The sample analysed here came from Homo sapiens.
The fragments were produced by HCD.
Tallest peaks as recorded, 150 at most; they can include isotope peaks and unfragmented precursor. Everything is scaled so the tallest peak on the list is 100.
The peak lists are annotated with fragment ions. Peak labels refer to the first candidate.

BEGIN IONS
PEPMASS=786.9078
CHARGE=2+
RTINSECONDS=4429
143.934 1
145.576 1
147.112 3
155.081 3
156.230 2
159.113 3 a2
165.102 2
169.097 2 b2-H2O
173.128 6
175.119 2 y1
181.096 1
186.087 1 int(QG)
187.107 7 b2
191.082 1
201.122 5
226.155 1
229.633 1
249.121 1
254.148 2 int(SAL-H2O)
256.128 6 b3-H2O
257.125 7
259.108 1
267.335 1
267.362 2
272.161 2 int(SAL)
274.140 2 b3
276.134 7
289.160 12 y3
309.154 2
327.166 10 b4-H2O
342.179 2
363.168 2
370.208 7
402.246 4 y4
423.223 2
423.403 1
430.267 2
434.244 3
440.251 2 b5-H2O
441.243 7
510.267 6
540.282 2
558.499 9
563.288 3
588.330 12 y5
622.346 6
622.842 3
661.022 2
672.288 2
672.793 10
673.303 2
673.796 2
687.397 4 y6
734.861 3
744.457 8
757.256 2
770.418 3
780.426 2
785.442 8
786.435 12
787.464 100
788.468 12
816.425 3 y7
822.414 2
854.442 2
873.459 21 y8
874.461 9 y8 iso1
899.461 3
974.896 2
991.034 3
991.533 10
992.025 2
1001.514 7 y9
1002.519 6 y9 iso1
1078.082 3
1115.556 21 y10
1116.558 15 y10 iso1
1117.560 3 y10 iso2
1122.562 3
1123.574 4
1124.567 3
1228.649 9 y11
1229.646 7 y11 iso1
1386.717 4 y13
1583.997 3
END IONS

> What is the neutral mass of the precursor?
1571.801 Da, which is the difference m/z − 1.00728 multiplied by 2.

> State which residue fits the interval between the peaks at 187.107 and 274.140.
The gap comes to 87.033. The residue that fits is serine (S), residue mass 87.032.

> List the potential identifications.
SVSALNQGQ[Deamidated]VWIGGR
Confidence: 99%